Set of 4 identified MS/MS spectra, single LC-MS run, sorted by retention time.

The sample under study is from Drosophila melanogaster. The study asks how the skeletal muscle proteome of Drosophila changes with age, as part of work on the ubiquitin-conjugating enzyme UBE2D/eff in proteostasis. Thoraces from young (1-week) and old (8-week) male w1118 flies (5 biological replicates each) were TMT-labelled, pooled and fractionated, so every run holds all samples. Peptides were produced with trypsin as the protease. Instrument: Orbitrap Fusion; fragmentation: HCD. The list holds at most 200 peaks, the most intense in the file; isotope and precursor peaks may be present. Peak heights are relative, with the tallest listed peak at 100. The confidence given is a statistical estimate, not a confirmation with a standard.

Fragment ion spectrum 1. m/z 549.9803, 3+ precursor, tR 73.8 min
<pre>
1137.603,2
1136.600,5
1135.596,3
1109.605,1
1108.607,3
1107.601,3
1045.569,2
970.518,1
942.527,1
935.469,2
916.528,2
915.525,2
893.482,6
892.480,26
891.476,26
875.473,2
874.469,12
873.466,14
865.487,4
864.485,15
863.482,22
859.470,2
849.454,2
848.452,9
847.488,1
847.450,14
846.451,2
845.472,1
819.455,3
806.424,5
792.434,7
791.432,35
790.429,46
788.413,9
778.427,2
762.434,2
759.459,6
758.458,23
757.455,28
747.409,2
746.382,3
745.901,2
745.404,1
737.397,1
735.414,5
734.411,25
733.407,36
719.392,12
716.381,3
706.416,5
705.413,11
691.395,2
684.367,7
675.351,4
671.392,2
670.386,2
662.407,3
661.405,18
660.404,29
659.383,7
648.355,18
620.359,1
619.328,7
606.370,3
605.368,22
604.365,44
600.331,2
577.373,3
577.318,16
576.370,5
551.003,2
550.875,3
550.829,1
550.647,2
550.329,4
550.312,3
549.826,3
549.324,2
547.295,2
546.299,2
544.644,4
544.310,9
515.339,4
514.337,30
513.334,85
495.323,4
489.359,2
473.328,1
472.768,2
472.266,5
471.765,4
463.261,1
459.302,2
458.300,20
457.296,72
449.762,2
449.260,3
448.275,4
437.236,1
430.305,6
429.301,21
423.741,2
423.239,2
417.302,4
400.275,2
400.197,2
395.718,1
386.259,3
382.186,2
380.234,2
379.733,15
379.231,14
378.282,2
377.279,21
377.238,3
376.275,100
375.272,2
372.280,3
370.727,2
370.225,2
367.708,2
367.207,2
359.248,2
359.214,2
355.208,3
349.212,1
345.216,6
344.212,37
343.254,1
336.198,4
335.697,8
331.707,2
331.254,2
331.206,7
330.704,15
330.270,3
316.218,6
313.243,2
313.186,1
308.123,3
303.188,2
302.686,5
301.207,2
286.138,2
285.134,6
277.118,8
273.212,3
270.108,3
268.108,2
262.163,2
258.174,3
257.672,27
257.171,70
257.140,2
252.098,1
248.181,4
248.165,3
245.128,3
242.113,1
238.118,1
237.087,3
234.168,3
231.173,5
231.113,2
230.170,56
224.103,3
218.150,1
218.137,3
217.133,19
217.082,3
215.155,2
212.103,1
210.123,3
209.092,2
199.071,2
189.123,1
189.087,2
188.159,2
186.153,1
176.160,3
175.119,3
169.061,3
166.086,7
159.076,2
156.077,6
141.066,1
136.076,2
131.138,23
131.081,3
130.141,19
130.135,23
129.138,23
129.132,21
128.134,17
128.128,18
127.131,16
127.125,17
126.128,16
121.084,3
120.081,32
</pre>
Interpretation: (tmt)-NIFEGTPFHK(tmt)
Reliability: very strong
Mods: a TMT 6/10/11-plex tag on the N-terminus and a TMT 6/10/11-plex tag on K10
Error: +0.3 ppm
Source protein: Mrj, isoform E (mrj, A8DYF7)
Neutral mass: 1646.919 Da
Peak annotations: 376.275 (y1) | 513.334 (y2) | 457.296 (b2) | 257.171 (y2^2+) | 230.170 (tag ion) | 790.429 (b5) | 604.365 (b3) | 344.212 (b1) | 733.407 (b4) | 791.432 (b5 M+1) | 120.081 (F immonium) | 514.337 (y2 M+1) | 660.404 (y3) | 757.455 (y4) | 257.672 (y2^2+ M+1) | 892.480 (b6 M+1) | 891.476 (b6) | 734.411 (b4 M+1) | 129.138 (reporter ion) | 758.458 (y4 M+1) | 130.135 (reporter ion) | 131.138 (reporter ion) | 605.368 (b3 M+1) | 863.482 (a6) | 129.132 (reporter ion) | 429.301 (a2) | 377.279 (y1 M+1) | 458.300 (b2 M+1) | 130.141 (reporter ion) | 217.133 (int PF-CO) | 128.128 (reporter ion) | 661.405 (y3 M+1) | 128.134 (reporter ion) | 127.125 (reporter ion) | 127.131 (reporter ion) | 126.128 (reporter ion) | 864.485 (a6 M+1) | 330.704 (y3^2+) | 379.231 (y4^2+) | 873.466 (b6-H2O) | 874.469 (b6-H2O M+1) | 705.413 (a4) | 277.118 (int FE) | 331.206 (y3^2+ M+1) | 792.434 (b5 M+2) | 759.459 (y4 M+2) | 893.482 (b6 M+2) | 316.218 (a1) | 430.305 (a2 M+1) | 345.216 (b1 M+1) | 285.134 (int FH) | 576.370 (a3) | 231.173 (tag ion M+1) | 706.416 (a4 M+1) | 735.414 (b4 M+2) | 515.339 (y2 M+2) | 865.487 (a6 M+2) | 495.323 (y2-H2O) | 606.370 (b3 M+2) | 218.137 (int PF-CO M+1) | 716.381 (b4-NH3) | 1135.596 (b8) | 662.407 (y3 M+2) | 577.373 (a3 M+1) | 131.081 (int GT-CO) | 245.128 (int PF) | 121.084 (F immonium M+1) | 1108.607 (a8 M+1) | 449.260 (y6-H2O^2+) | 1107.601 (a8) | 258.174 (y2^2+ M+2) | 382.186 (int PFH) | 916.528 (y6 M+1) | 257.140 (int FH-CO) | 875.473 (b6-H2O M+2) | 378.282 (y1 M+2) | 915.525 (y6) | 762.434 (a5) | 449.762 (y6-H2O^2+ M+1) | 159.076 (int GT) | 359.248 (y1-NH3) | 331.707 (y3^2+ M+2) | 286.138 (int FH M+1) | 459.302 (b2 M+2) | 970.518 (b7-H2O) | 141.066 (int GT-H2O) | 1109.605 (a8 M+2)

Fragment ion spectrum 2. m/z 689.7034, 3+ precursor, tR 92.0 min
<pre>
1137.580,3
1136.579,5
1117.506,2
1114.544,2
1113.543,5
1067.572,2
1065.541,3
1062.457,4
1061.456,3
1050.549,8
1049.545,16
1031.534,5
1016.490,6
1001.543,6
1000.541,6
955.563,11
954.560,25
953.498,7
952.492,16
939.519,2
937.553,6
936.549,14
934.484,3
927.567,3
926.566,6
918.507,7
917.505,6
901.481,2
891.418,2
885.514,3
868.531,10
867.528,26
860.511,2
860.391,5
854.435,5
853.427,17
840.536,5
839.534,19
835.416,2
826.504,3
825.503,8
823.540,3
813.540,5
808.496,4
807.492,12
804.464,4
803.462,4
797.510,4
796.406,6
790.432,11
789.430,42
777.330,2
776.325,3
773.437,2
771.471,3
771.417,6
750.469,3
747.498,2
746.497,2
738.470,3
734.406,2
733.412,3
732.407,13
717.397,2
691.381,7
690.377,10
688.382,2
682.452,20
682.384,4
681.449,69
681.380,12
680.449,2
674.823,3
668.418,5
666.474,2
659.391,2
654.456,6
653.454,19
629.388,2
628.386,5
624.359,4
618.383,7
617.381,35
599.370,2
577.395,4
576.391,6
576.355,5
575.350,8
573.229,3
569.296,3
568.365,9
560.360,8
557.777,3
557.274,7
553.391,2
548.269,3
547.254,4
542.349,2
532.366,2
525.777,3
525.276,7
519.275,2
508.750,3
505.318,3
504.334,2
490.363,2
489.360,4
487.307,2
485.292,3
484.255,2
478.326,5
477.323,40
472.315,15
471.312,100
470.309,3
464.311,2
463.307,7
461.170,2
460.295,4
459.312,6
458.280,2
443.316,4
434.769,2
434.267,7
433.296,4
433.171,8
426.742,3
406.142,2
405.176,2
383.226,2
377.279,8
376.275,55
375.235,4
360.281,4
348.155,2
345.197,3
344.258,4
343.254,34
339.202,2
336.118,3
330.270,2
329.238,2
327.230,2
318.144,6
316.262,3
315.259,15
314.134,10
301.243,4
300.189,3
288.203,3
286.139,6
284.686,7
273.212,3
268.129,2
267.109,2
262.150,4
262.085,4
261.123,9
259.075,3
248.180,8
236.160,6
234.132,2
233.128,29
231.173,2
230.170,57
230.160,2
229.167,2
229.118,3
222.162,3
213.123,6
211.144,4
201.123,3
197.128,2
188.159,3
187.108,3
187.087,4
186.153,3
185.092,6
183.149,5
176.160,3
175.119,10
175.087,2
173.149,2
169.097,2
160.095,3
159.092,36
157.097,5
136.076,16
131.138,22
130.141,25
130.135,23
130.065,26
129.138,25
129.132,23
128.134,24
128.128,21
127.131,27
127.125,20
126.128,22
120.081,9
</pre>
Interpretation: (tmt)-IQPLWSPYGDGM(ox)TK(tmt)
Reliability: very strong
Mods: a TMT 6/10/11-plex tag on the N-terminus, oxidation on M12 and a TMT 6/10/11-plex tag on K14
Error: -1.4 ppm
Neutral mass: 2066.088 Da
Peak annotations: 471.312 (b2) | 681.449 (b4) | 230.170 (tag ion) | 376.275 (y1) | 789.430 (y6-CH4SO) | 477.323 (y2) | 159.092 (W immonium) | 617.381 (y4-CH4SO) | 343.254 (b1) | 233.128 (int PY-CO) | 127.131 (reporter ion) | 867.528 (b5) | 129.138 (reporter ion) | 954.560 (b6) | 130.141 (reporter ion) | 128.134 (reporter ion) | 130.135 (reporter ion) | 129.132 (reporter ion) | 126.128 (reporter ion) | 131.138 (reporter ion) | 128.128 (reporter ion) | 127.125 (reporter ion) | 682.452 (b4 M+1) | 653.454 (a4) | 839.534 (a5) | 853.427 (y6) | 952.492 (y7-CH4SO) | 136.076 (Y immonium) | 1049.545 (y8-CH4SO) | 472.315 (b2 M+1) | 315.259 (a1) | 936.549 (b6-H2O) | 732.407 (y5-CH4SO) | 681.380 (y4) | 955.563 (b6 M+1) | 790.432 (y6-CH4SO M+1) | 868.531 (b5 M+1) | 568.365 (b3) | 261.123 (int PY) | 1050.549 (y8-CH4SO M+1) | 560.360 (y3-CH4SO) | 377.279 (y1 M+1) | 433.171 (int PYGD) | 618.383 (y4-CH4SO M+1) | 525.276 (y8-CH4SO^2+) | 953.498 (y7-CH4SO M+1) | 557.274 (y8^2+) | 654.456 (a4 M+1) | 1016.490 (y7) | 185.092 (int SP) | 459.312 (y2-H2O) | 937.553 (b6-H2O M+1) | 318.144 (int PYG) | 926.566 (a6) | 796.406 (y5) | 854.435 (y6 M+1) | 478.326 (y2 M+1) | 840.536 (a5 M+1) | 1113.543 (y8) | 157.097 (int SP-CO) | 183.149 (int PL-CO) | 1136.579 (y9-CH4SO) | 443.316 (a2) | 624.359 (y3) | 344.258 (b1 M+1) | 211.144 (int PL) | 682.384 (y4 M+1) | 460.295 (y2-NH3) | 557.777 (y8^2+ M+1) | 927.567 (a6 M+1) | 733.412 (y5-CH4SO M+1) | 1137.580 (y9-CH4SO M+1) | 336.118 (int YGD) | 316.262 (a1 M+1) | 548.269 (y8-H2O^2+) | 160.095 (W immonium M+1) | 525.777 (y8-CH4SO^2+ M+1) | 508.750 (y7^2+) | 484.255 (int PLWS) | 231.173 (tag ion M+1) | 1114.544 (y8 M+1) | 405.176 (int SPYG) | 234.132 (int PY-CO M+1) | 348.155 (int SPY) | 339.202 (int QPL) | 835.416 (y6-H2O) | 230.160 (y2-H2O^2+)

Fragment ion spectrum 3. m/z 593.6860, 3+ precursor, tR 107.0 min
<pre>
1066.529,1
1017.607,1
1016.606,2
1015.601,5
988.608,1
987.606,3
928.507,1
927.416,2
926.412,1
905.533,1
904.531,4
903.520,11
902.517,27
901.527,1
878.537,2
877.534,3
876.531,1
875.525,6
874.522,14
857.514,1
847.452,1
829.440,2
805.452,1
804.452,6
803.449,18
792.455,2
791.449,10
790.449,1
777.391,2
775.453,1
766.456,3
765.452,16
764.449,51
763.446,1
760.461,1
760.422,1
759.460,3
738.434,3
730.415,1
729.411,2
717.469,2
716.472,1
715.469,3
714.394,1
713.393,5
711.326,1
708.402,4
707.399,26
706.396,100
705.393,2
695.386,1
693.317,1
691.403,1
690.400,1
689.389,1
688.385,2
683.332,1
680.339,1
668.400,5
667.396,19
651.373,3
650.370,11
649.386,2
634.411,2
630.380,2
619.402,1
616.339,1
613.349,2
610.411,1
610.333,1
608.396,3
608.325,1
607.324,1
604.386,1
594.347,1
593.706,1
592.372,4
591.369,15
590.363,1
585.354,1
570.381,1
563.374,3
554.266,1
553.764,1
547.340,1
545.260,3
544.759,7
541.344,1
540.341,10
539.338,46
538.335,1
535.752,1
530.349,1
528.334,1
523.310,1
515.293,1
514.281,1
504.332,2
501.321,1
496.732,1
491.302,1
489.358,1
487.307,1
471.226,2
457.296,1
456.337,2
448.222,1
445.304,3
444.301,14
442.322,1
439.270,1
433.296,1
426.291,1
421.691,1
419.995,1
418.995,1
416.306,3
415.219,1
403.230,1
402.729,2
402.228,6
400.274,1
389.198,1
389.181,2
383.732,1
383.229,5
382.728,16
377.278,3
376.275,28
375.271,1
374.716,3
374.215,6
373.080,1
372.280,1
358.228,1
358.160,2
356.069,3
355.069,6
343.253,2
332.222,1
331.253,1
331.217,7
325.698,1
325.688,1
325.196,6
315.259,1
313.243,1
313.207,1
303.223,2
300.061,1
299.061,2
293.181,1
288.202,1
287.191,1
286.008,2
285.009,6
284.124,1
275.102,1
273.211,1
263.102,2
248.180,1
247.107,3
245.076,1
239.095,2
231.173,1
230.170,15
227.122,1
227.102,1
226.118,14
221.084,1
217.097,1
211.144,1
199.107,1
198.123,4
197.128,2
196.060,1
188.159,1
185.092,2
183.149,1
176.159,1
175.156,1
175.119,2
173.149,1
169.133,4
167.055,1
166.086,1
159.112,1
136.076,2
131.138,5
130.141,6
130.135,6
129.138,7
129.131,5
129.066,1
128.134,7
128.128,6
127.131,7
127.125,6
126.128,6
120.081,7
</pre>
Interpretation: (tmt)-TLFDPVLPQYK(tmt)
Reliability: very strong
Mods: a TMT 6/10/11-plex tag on the N-terminus and a TMT 6/10/11-plex tag on K11
Error: -1.3 ppm
Source protein: LD37279p (Dmel\CG8032, Q9VHN8)
Neutral mass: 1778.036 Da
Peak annotations: 706.396 (b4) | 764.449 (y4) | 539.338 (y2) | 376.275 (y1) | 902.517 (b6) | 707.399 (b4 M+1) | 667.396 (y3) | 803.449 (b5) | 765.452 (y4 M+1) | 382.728 (y4^2+) | 591.369 (b3) | 230.170 (tag ion) | 226.118 (int PQ) | 874.522 (a6) | 444.301 (b2) | 903.520 (b6 M+1) | 650.370 (y3-NH3) | 540.341 (y2 M+1) | 128.134 (reporter ion) | 129.138 (reporter ion) | 120.081 (F immonium) | 331.217 (b1) | 127.131 (reporter ion) | 128.128 (reporter ion) | 374.215 (y4-NH3^2+) | 126.128 (reporter ion) | 127.125 (reporter ion) | 130.135 (reporter ion) | 804.452 (b5 M+1) | 130.141 (reporter ion) | 875.525 (a6 M+1) | 131.138 (reporter ion) | 129.131 (reporter ion) | 1015.601 (b7) | 383.229 (y4^2+ M+1) | 668.400 (y3 M+1) | 198.123 (int PQ-CO) | 592.372 (b3 M+1) | 904.531 (b6 M+2) | 169.133 (int PV-CO) | 708.402 (b4 M+2) | 877.534 (y5) | 563.374 (a3) | 651.373 (y3-NH3 M+1) | 766.456 (y4 M+2) | 987.606 (a7) | 374.716 (y4-NH3^2+ M+1) | 377.278 (y1 M+1) | 416.306 (a2) | 445.304 (b2 M+1) | 1016.606 (b7 M+1) | 878.537 (y5 M+1) | 688.385 (b4-H2O) | 136.076 (Y immonium) | 389.181 (int PQY) | 263.102 (int FD) | 649.386 (y3-H2O) | 303.223 (a1) | 197.128 (int PV) | 183.149 (int LP-CO) | 876.531 (a6 M+2) | 227.122 (int PQ M+1) | 988.608 (a7 M+1) | 383.732 (y4^2+ M+2) | 332.222 (b1 M+1) | 211.144 (int LP) | 905.533 (b6 M+3) | 426.291 (b2-H2O) | 231.173 (tag ion M+1) | 439.270 (y5^2+) | 541.344 (y2 M+2) | 689.389 (b4-H2O M+1) | 805.452 (b5 M+2) | 325.688 (y3-NH3^2+) | 1017.607 (b7 M+2) | 775.453 (a5)

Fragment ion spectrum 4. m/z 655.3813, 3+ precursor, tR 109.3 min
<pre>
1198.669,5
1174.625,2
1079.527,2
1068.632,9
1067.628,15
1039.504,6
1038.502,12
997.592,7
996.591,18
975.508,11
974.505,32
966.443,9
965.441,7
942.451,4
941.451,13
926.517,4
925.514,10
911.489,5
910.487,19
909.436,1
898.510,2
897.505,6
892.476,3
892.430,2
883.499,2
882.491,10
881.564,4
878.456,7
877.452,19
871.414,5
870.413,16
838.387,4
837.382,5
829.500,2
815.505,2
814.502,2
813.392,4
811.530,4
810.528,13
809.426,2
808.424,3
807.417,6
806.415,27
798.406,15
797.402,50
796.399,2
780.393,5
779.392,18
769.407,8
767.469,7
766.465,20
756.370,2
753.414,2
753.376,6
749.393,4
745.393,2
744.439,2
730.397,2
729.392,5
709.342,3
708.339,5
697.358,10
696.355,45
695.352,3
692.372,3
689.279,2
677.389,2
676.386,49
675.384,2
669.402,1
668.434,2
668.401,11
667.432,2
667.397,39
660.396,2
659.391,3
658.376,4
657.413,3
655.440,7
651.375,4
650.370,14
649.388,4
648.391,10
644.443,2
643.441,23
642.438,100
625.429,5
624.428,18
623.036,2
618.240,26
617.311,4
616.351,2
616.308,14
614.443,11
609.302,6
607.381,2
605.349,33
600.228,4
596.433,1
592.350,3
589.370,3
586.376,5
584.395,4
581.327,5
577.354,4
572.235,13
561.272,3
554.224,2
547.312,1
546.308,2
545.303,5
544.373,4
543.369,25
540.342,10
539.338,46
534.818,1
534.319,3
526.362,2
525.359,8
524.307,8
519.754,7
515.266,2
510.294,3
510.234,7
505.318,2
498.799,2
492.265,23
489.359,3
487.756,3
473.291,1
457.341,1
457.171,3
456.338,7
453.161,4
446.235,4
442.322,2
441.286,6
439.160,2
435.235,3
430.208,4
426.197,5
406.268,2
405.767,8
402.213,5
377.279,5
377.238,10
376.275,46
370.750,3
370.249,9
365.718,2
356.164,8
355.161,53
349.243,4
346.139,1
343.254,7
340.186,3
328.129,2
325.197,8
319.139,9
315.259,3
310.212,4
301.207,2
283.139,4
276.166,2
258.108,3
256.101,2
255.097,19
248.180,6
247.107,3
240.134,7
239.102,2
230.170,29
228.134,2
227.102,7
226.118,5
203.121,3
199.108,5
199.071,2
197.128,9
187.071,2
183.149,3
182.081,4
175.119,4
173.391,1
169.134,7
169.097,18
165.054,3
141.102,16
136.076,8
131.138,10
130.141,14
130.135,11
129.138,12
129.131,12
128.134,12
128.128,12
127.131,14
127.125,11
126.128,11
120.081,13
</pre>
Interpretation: (tmt)-LLSVPAADAMVQYK(tmt)
Reliability: very strong
Mods: a TMT 6/10/11-plex tag on the N-terminus and a TMT 6/10/11-plex tag on K14
Error: +0.1 ppm
Neutral mass: 1963.122 Da
Peak annotations: 642.438 (b4) | 355.161 (int PAAD) | 539.338 (y2) | 376.275 (y1) | 667.397 (y3) | 230.170 (tag ion) | 543.369 (b3) | 643.441 (b4 M+1) | 766.465 (y4) | 624.428 (b4-H2O) | 996.591 (b8) | 1067.628 (b9) | 650.370 (y3-NH3) | 130.141 (reporter ion) | 127.131 (reporter ion) | 810.528 (b6) | 128.134 (reporter ion) | 129.138 (reporter ion) | 128.128 (reporter ion) | 129.131 (reporter ion) | 130.135 (reporter ion) | 614.443 (a4) | 668.401 (y3 M+1) | 127.125 (reporter ion) | 126.128 (reporter ion) | 540.342 (y2 M+1) | 131.138 (reporter ion) | 1068.632 (b9 M+1) | 356.164 (int PAAD M+1) | 525.359 (b3-H2O) | 136.076 (Y immonium) | 240.134 (int PAA) | 456.338 (b2) | 343.254 (b1) | 767.469 (y4 M+1) | 997.592 (b8 M+1) | 897.505 (y5) | 426.197 (int PAADA) | 377.279 (y1 M+1) | 625.429 (b4-H2O M+1) | 1198.669 (b10) | 544.373 (b3 M+1) | 811.530 (b6 M+1) | 430.208 (int AMVQ) | 649.388 (y3-H2O) | 881.564 (b7) | 651.375 (y3-NH3 M+1) | 258.108 (int AAD) | 315.259 (a1) | 526.362 (b3-H2O M+1) | 644.443 (b4 M+2) | 898.510 (y5 M+1) | 457.341 (b2 M+1) | 669.402 (y3 M+2)